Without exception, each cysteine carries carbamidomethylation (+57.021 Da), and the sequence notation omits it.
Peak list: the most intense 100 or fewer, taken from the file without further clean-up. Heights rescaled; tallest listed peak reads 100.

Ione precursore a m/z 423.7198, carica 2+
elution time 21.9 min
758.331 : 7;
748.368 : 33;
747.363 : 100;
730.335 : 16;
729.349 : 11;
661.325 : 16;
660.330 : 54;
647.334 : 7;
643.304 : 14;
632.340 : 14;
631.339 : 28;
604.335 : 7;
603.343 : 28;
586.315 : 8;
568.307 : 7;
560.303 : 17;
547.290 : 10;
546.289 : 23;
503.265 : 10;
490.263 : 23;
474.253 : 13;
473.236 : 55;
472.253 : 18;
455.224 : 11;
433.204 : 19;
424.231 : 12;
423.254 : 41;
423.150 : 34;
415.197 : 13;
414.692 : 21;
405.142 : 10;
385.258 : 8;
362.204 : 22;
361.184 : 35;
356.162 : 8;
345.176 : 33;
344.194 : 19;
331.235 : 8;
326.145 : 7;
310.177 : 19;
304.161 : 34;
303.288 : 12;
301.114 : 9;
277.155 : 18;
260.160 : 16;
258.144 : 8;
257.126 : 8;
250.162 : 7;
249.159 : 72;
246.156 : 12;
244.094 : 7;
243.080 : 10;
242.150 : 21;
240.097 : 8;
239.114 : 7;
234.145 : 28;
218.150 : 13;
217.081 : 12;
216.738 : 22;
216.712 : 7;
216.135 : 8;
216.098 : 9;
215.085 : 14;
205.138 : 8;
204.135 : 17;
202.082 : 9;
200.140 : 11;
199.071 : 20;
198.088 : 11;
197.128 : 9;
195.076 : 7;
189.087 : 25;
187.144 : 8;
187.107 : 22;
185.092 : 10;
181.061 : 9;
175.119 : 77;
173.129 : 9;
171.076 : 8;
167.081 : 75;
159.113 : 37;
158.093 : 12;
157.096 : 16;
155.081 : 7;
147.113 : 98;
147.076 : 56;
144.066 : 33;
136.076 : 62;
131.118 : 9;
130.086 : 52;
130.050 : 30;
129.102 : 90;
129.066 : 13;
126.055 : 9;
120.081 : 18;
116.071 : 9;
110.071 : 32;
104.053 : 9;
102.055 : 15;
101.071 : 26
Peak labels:
| m/z | ion |
|---|---|
| 175.12 | y1 +R |
| 304.16 | y2 +E |
| 433.20 | y3 +E |
| 546.29 | y4 +L |
| 660.33 | y5 +N |
| 747.36 | y6 +S |
| 187.11 | b2 +VS |
| 158.09 | y1-17 |
| 415.20 | y3-18 |
| 643.30 | y5-17 |
| 729.35 | y6-18 |
| 730.34 | y6-17 |
| 159.11 | a2 |
| 102.06 | Imm-E |
| 547.29 | y4 13C |
| 748.37 | y6 13C |
ID: VSNLEER (99%)
Elemental formula: C34H59N11O14
Error: +0.9 ppm
Intensity explained: 23%
Backbone bonds with an ion: 6 of 6
Species: Homo sapiens

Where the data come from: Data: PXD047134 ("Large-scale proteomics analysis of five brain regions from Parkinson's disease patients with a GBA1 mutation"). The sample material stems from Homo sapiens. Sample conditions: material: brain tissue; clinical group: idiopathic Parkinson's disease. Enzymatic digestion was performed using trypsin. Run on Q Exactive HF, fragmented with HCD.